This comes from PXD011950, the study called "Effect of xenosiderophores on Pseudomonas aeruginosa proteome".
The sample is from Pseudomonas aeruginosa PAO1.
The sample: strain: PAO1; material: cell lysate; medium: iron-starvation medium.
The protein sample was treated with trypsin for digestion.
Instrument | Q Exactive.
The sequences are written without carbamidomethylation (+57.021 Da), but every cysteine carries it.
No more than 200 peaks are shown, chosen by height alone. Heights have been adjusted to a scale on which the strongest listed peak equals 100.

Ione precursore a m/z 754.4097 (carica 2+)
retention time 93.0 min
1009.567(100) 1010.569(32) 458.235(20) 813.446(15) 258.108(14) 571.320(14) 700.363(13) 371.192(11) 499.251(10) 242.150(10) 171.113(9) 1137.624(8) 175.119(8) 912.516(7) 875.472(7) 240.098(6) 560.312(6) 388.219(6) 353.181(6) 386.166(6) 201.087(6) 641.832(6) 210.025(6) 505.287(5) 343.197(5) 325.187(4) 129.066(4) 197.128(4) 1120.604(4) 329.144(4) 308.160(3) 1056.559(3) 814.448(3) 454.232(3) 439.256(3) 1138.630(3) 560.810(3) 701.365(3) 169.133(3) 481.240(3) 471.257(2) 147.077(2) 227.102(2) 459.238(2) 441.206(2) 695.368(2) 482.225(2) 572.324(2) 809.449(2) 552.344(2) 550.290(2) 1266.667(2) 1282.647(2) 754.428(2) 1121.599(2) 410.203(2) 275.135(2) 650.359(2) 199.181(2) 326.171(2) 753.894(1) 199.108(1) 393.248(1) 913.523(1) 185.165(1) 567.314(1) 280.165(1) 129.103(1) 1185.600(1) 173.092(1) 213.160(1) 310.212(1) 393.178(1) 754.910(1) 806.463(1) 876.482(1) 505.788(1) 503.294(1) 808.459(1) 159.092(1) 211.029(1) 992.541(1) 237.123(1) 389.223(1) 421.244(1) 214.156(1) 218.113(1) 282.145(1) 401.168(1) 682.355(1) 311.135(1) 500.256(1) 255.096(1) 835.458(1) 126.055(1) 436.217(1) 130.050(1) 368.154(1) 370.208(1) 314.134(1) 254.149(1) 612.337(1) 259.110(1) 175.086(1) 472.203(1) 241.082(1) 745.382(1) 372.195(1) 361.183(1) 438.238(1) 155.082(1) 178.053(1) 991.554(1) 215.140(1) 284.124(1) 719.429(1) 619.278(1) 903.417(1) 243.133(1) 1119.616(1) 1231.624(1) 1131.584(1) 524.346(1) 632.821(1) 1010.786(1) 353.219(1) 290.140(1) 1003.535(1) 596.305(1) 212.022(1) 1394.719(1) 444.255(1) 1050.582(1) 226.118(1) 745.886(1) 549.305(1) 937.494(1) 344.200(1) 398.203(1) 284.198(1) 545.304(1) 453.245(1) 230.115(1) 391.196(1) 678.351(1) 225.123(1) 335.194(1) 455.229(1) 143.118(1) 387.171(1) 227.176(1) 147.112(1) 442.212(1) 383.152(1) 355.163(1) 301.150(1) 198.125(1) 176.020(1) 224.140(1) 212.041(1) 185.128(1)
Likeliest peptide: LGAEQPVLELPADR
Confidence: confident
Modified residues: none | Molecular formula: C66H110N18O22 | Backbone bonds with an ion: 12 of 13 | Taxon: Pseudomonas aeruginosa | Residues whose order the peaks leave open: A12-D13
Identified fragments:
int(GA) 129.066
a2 143.118
int(PV-28) 169.133
b2 171.113
int(AE-28) 173.092
y1 175.119
int(VL-28) 185.165
int(PV) 197.128
int(QP-28) 198.125
int(AE) 201.087
int(VL) 213.160
a3 214.156
int(LE-28) 215.140
b3-18 224.140
int(LE-18) 225.123
int(QP) 226.118
int(EQ-28) 230.115
int(EQ-18) 240.098
b3 242.150
int(LE) 243.133
int(EQ) 258.108
int(EQ) M+1 259.110
int(PAD) 284.124
int(PVL) 310.212
int(AEQ-18) 311.135
int(QPV) 325.187
int(AEQ) 329.144
a4 343.197
a4 M+1 344.200
b4-18 353.181
int(EQP) 355.163
y3 361.183
b4 371.192
b4 M+1 372.195
int(GAEQ) 386.166
int(GAEQ) M+1 387.171
int(PVLE) 439.256
y4-17 441.206
y4-17 M+1 442.212
int(EQPV) 454.232
y4 458.235
y4 M+1 459.238
a5 471.257
b5-18 481.240
b5-17 482.225
b5 499.251
b5 M+1 500.256
y9(2+) 505.287
y9(2+) M+1 505.788
y10-18(2+) 560.312
y10-18(2+) M+1 560.810
y5 571.320
y5 M+1 572.324
b6 596.305
b7-17 678.351
y6-18 682.355
b7 695.368
y6 700.363
y6 M+1 701.365
b8 808.459
y7 813.446
y7 M+1 814.448
y8 912.516
y8 M+1 913.523
b9 937.494
y9-18 991.554
y9-17 992.541
y9 1009.567
y9 M+1 1010.569
b10 1050.582
y10-18 1119.616
y10-17 1120.604
y10-17 M+1 1121.599
y10 1137.624
y10 M+1 1138.630
y11 1266.667
y13 1394.719
Probable co-eluting peptide: LLPESYSGTLITSK (2+), giving y1 147.112, b2 227.176, y3 335.194, y7 719.429, y8 806.463, y10 1056.559, y11 1185.600, y12 1282.647